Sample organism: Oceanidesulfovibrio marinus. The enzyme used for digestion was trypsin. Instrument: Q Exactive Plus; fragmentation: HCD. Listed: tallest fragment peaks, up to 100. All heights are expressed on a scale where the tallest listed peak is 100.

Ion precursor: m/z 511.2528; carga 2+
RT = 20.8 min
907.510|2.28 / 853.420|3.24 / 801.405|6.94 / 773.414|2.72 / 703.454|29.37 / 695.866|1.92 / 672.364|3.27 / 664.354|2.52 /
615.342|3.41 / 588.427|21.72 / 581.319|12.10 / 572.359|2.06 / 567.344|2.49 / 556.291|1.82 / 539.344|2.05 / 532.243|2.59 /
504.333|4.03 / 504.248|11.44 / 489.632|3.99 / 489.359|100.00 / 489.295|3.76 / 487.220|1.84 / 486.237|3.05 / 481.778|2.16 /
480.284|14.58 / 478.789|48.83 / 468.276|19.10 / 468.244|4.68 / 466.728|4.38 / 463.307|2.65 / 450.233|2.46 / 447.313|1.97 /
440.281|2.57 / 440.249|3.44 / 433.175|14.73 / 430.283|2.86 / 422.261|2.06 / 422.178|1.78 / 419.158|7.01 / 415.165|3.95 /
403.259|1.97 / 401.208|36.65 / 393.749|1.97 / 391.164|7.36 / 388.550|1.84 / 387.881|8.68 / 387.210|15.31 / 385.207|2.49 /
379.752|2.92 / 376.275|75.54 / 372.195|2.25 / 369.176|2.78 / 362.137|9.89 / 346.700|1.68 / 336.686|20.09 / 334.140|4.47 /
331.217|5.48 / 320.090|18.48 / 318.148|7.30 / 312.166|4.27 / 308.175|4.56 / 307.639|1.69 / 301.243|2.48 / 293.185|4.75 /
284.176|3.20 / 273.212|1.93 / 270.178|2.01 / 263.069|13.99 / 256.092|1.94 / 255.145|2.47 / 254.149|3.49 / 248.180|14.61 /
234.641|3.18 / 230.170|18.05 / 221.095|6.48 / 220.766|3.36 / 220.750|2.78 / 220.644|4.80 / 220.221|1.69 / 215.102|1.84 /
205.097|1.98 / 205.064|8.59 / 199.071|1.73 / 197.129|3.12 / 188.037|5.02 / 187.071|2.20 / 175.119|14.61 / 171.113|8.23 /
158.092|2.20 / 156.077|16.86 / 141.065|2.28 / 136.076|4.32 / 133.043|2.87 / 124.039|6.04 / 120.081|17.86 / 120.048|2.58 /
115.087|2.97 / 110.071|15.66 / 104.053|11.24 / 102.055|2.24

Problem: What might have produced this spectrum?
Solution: (+229.16)-THFGEMA 0.95

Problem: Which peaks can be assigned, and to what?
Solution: [(102.06, "E immonium"), (104.05, "M immonium"), (110.07, "H immonium"), (120.08, "F immonium"), (221.10, "y2"), (230.17, "cleaved tag"), (331.22, "b1"), (336.69, "b4++"), (401.21, "b5++"), (440.28, "a2"), (466.73, "b6++"), (468.28, "b2"), (615.34, "b3"), (672.36, "b4"), (773.41, "a5"), (801.41, "b5")]

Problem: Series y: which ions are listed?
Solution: y2.